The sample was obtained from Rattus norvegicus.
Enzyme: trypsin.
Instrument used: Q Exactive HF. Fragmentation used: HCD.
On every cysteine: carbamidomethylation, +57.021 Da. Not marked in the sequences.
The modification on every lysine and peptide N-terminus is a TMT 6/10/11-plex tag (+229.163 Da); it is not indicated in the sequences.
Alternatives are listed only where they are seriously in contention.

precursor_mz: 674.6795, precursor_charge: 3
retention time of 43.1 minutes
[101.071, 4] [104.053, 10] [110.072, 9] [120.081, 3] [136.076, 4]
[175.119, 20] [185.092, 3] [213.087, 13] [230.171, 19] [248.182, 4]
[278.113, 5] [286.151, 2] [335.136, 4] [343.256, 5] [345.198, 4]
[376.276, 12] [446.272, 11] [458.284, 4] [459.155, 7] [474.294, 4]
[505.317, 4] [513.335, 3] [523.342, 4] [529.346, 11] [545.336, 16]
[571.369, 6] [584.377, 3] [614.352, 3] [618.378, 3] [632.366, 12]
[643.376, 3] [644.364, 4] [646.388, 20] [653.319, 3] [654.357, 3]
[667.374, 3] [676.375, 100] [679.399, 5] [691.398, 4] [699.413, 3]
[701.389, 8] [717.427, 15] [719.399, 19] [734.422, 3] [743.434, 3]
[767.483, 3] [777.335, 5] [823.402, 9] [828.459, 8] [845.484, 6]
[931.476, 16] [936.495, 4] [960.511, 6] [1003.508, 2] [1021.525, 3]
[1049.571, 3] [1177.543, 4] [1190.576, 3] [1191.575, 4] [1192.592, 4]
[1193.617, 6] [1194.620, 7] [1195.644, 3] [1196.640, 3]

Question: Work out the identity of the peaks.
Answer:
101.07: Imm-Q
104.05: Imm-M
175.12: y1
230.17: intact tag
343.26: b1
446.27: y4
459.16: internal PDMD
474.29: b2
545.34: b3
614.35: b4-H2O
632.37: b4
646.39: y6
691.40: a5
699.41: y7-H2O
701.39: b5-H2O
717.43: y7
719.40: b5
828.46: y8-NH3
845.48: y8
931.48: b7
960.51: y9
1177.54: b9

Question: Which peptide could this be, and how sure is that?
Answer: IMASSPDMDQATVSALR (almost certain)

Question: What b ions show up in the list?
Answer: b1, b2, b3, b4, b5, b7 and b9.